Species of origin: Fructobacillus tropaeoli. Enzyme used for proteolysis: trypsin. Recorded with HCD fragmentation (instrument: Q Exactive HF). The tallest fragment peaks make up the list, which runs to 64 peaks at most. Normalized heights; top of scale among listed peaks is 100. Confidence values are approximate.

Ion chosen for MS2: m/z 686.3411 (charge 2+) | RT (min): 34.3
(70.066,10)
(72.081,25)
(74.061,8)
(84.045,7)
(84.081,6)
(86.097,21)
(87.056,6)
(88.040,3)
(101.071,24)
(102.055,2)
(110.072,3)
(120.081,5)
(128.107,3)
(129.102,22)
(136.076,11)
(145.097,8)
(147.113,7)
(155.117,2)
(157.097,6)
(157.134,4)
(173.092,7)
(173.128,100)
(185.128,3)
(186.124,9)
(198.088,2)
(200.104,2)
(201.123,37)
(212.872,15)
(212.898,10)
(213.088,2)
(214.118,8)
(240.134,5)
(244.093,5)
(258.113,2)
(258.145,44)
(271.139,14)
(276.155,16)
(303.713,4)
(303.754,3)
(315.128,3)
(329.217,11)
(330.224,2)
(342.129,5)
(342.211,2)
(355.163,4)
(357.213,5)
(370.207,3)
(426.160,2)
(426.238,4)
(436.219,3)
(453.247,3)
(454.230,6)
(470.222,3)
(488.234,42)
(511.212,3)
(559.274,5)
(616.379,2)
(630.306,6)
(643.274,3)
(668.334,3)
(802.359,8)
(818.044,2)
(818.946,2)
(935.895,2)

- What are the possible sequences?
  TVGVNVGDAAPDEK
P(correct): 0.99

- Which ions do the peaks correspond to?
  imm. P (70.07); imm. V (72.08); a1 (74.06); imm. E-18 (84.05); imm. K-17 (84.08); imm. N (87.06); imm. D (88.04); imm. E (102.06); y1-18 (129.10); y1 (147.11); internal-VG (157.10); a2 (173.13); internal-VN-28 (186.12); b2 (201.12); internal-PD (213.09); internal-VN (214.12); b3-18 (240.13); internal-GDA (244.09); b3 (258.15); internal-GVN (271.14); y2 (276.16); internal-GDAA (315.13); a4 (329.22); internal-PDE (342.13); internal-DAAP (355.16); b4 (357.21); internal-VGVN (370.21); b5-18 (453.25); b5-17 (454.23); y4-18 (470.22); y4 (488.23); y5 (559.27); y6 (630.31); y8 (802.36)